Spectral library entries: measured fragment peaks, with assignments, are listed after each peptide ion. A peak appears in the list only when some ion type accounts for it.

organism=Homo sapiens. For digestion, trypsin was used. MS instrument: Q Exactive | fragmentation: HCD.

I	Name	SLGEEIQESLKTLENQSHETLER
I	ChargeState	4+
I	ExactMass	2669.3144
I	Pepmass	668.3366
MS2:
x:101.071 intensity:0.04 ion:imm Q
x:102.055 intensity:0.03 ion:imm E
x:159.076 intensity:0.06 ion:int GE-CO
x:173.128 intensity:1.00 ion:a2
x:175.119 intensity:0.06 ion:y1
x:187.071 intensity:0.17 ion:int GE
x:201.123 intensity:0.21 ion:b2
x:215.139 intensity:0.04 ion:int TL
x:315.166 intensity:0.04 ion:y5-H2O++
x:316.114 intensity:0.19 ion:int GEE
x:392.700 intensity:0.03 ion:y6++
x:518.294 intensity:0.04 ion:y4
x:557.266 intensity:0.04 ion:y9++
x:647.334 intensity:0.06 ion:y5
x:681.341 intensity:0.04 ion:y17+++
x:719.034 intensity:0.06 ion:y18+++
x:728.850 intensity:0.05 ion:y12++
x:762.051 intensity:0.07 ion:y19+++
x:784.392 intensity:0.09 ion:y6
x:792.899 intensity:0.09 ion:y13++
x:824.070 intensity:0.20 ion:y21+++
x:849.444 intensity:0.04 ion:y14++
x:871.425 intensity:0.11 ion:y7
x:892.957 intensity:0.10 ion:y15++
x:948.473 intensity:0.03 ion:y16-H2O++
x:957.479 intensity:0.12 ion:y16++
x:1012.505 intensity:0.04 ion:b18++
x:1012.998 intensity:0.11 ion:y17-NH3++
x:1021.508 intensity:0.10 ion:y17++
x:1078.055 intensity:0.03 ion:y18++
x:1078.557 intensity:0.05 ion:y18++ iso1
x:1113.524 intensity:0.06 ion:y9
x:1242.569 intensity:0.05 ion:y10
x:1456.696 intensity:0.04 ion:y12
Probability: 99%

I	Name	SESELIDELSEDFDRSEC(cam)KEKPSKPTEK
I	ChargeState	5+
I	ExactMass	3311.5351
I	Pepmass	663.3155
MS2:
x:102.055 intensity:0.14 ion:imm E
x:129.102 intensity:0.17 ion:y1-H2O
x:147.113 intensity:0.08 ion:y1
x:189.087 intensity:0.70 ion:a2
x:199.071 intensity:0.17 ion:b2-H2O
x:217.082 intensity:1.00 ion:b2
x:229.118 intensity:0.09 ion:y4-NH3++
x:245.077 intensity:0.26 ion:int DE
x:286.103 intensity:0.08 ion:b3-H2O
x:312.155 intensity:0.07 ion:int SEL-H2O
x:330.165 intensity:0.31 ion:int SEL
x:358.160 intensity:0.10 ion:int IDE
x:415.146 intensity:0.13 ion:b4-H2O
x:433.157 intensity:0.12 ion:b4
x:474.255 intensity:0.13 ion:y4
x:518.245 intensity:0.07 ion:a5
x:528.230 intensity:0.17 ion:b5-H2O
x:546.239 intensity:0.17 ion:b5
x:659.321 intensity:0.06 ion:b6
x:666.353 intensity:0.06 ion:y11++
x:694.335 intensity:0.11 ion:y17+++
x:737.351 intensity:0.14 ion:y18+++
x:766.360 intensity:0.81 ion:y19+++
x:786.434 intensity:0.32 ion:y7
x:804.055 intensity:0.30 ion:y20+++
x:847.069 intensity:0.16 ion:y21+++
x:847.403 intensity:0.28 ion:y21+++ iso1
x:852.441 intensity:0.08 ion:y14++
x:885.411 intensity:0.58 ion:y22+++
x:903.393 intensity:0.08 ion:b8
x:923.105 intensity:0.18 ion:y23+++
x:960.804 intensity:0.11 ion:y24+++
x:1041.001 intensity:0.06 ion:y17++
x:1149.037 intensity:0.12 ion:y19++
Probability: 99%

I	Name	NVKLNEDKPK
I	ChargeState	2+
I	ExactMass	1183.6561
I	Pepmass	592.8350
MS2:
x:129.102 intensity:1.00 ion:y1-H2O
x:130.086 intensity:0.03 ion:y1-NH3
x:147.112 intensity:0.09 ion:y1
x:186.123 intensity:0.88 ion:a2
x:214.118 intensity:0.22 ion:b2
x:226.154 intensity:0.18 ion:y2-H2O
x:228.134 intensity:0.05 ion:int LN
x:228.170 intensity:0.04 ion:int VK
x:244.092 intensity:0.05 ion:int NE
x:244.129 intensity:0.06 ion:int DK
x:244.165 intensity:0.63 ion:y2
x:325.187 intensity:0.04 ion:b3-NH3
x:342.212 intensity:0.05 ion:b3
x:354.249 intensity:0.03 ion:y3-H2O
x:359.119 intensity:0.04 ion:int NED
x:372.260 intensity:0.19 ion:y3
x:373.171 intensity:0.03 ion:int EDK
x:437.286 intensity:0.06 ion:b4-H2O
x:438.269 intensity:0.05 ion:b4-NH3
x:455.296 intensity:0.17 ion:b4
x:472.203 intensity:0.08 ion:int LNED
x:477.274 intensity:0.09 ion:y8-H2O++
x:477.767 intensity:0.08 ion:y8-NH3++
x:485.270 intensity:0.03 ion:int KLNE
x:486.278 intensity:0.49 ion:y8++
x:487.215 intensity:0.03 ion:int NEDK
x:535.812 intensity:0.12 ion:y9++
x:569.340 intensity:0.04 ion:b5
x:583.830 intensity:0.05 ion:prec-H2O++
x:584.321 intensity:0.24 ion:prec-NH3++
x:616.328 intensity:0.06 ion:y5
x:698.383 intensity:0.04 ion:b6
x:712.360 intensity:0.04 ion:y6-H2O
x:713.347 intensity:0.03 ion:y6-NH3
x:730.371 intensity:0.38 ion:y6
x:796.381 intensity:0.04 ion:b7-NH3
x:813.407 intensity:0.11 ion:b7
x:825.444 intensity:0.06 ion:y7-H2O
x:826.434 intensity:0.05 ion:y7-NH3
x:843.454 intensity:0.77 ion:y7
x:924.478 intensity:0.05 ion:b8-NH3
x:941.502 intensity:0.14 ion:b8
x:953.538 intensity:0.05 ion:y8-H2O
x:954.526 intensity:0.05 ion:y8-NH3
x:971.549 intensity:0.64 ion:y8
Probability: 99%

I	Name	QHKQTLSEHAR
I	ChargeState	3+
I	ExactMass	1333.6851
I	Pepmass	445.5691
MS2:
x:101.071 intensity:0.04 ion:a1
x:110.071 intensity:0.13 ion:imm H
x:175.119 intensity:0.14 ion:y1
x:192.110 intensity:0.19 ion:y3++
x:246.155 intensity:0.16 ion:y2
x:248.113 intensity:0.16 ion:b2-H2O
x:249.097 intensity:0.21 ion:b2-NH3
x:266.123 intensity:0.03 ion:b2
x:300.148 intensity:0.06 ion:y5++
x:303.162 intensity:0.04 ion:b5-H2O++
x:366.187 intensity:0.04 ion:y3-NH3
x:376.209 intensity:0.04 ion:b3-H2O
x:383.215 intensity:0.26 ion:y3
x:402.879 intensity:0.04 ion:y10+++
x:439.563 intensity:0.05 ion:prec-H2O+++
x:439.894 intensity:0.18 ion:prec-NH3+++
x:462.237 intensity:0.04 ion:y8-H2O++
x:505.248 intensity:0.05 ion:b4-NH3
x:512.258 intensity:0.21 ion:y4
x:535.289 intensity:0.04 ion:y9++
x:581.281 intensity:0.05 ion:y5-H2O
x:582.265 intensity:0.04 ion:y5-NH3
x:599.288 intensity:1.00 ion:y5
x:712.371 intensity:0.18 ion:y6
x:813.419 intensity:0.08 ion:y7
x:941.480 intensity:0.05 ion:y8
Probability: 99%

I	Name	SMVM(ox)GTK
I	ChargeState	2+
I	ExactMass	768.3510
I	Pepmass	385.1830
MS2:
x:104.053 intensity:0.08 ion:imm M
x:129.102 intensity:0.34 ion:y1-H2O
x:130.086 intensity:0.18 ion:y1-NH3
x:147.113 intensity:0.32 ion:y1
x:191.085 intensity:0.99 ion:a2
x:219.080 intensity:0.28 ion:b2
x:248.161 intensity:0.06 ion:y2
x:276.146 intensity:0.06 ion:y5++
x:305.181 intensity:0.32 ion:y3
x:318.149 intensity:0.03 ion:b3
x:341.668 intensity:0.04 ion:y6++
x:388.218 intensity:0.24 ion:y4-CH4SO
x:405.180 intensity:0.04 ion:int VM(ox)GT
x:434.206 intensity:0.04 ion:y4-H2O
x:452.216 intensity:0.33 ion:y4
x:487.287 intensity:0.97 ion:y5-CH4SO
x:533.273 intensity:0.05 ion:y5-H2O
x:551.285 intensity:1.00 ion:y5
x:618.326 intensity:0.15 ion:y6-CH4SO
x:682.323 intensity:0.13 ion:y6
Probability: 99%